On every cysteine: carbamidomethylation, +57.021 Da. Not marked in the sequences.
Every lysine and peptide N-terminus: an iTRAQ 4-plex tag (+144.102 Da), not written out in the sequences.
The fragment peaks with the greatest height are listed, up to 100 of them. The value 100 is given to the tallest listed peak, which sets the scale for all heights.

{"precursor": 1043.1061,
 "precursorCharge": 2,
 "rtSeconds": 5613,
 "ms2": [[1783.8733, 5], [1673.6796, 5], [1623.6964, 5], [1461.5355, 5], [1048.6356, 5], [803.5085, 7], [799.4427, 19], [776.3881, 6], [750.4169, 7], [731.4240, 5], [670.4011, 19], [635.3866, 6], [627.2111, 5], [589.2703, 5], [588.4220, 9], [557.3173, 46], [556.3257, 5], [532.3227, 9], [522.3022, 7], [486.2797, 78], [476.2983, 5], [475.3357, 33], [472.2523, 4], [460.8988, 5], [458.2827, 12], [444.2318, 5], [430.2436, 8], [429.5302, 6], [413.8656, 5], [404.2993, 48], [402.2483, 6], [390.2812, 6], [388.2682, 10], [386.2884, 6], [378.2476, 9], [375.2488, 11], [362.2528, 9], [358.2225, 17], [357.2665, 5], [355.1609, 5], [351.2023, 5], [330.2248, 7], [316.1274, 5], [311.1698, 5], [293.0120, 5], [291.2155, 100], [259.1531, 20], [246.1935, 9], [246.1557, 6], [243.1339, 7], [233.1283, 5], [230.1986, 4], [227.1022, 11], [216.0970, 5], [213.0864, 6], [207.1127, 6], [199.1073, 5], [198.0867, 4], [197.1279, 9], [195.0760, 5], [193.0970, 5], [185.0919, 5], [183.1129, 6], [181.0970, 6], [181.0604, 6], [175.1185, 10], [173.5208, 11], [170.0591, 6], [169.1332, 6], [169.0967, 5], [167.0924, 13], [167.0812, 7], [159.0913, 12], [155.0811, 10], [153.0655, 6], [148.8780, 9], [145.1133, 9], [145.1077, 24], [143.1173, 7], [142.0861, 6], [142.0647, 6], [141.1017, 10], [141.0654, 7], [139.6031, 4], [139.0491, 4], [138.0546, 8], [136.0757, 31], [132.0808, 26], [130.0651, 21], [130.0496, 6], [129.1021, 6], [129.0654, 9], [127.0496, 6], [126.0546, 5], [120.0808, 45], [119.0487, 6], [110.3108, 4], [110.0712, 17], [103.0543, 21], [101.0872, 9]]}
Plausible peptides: {"NVQALEIELQSQLALK": 0.99}
Molecular formula: C87[13C]6H161N23[15N]2O28
Theoretical neutral mass: 2084.2085 Da
Precursor error: -5.2 ppm
Cleavages seen: 11 of 15
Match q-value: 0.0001
Taxon: Homo sapiens
Measured neutral mass: 2084.198 Da
Stretches of unproven order: I7-Q10, S11-Q12
Fragment matches:
291.2155  y1
404.2993  y2
475.3357  y3
588.4220  y4
803.5085  y6
259.1531  b1
358.2225  b2
486.2797  b3
557.3173  b4
670.4011  b5
799.4427  b6
386.2884  y2-H2O
635.3866  y10-NH3++
330.2248  a2
458.2827  a3
145.1077  intact tag

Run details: The sample comes from Homo sapiens. The sample: material: brain vessel tissue; groups in itraq mix: control and three intracranial aneurysm subgroups (pooled). Peptides were produced with trypsin as the protease. Fragment spectra were generated by HCD and measured on LTQ Orbitrap.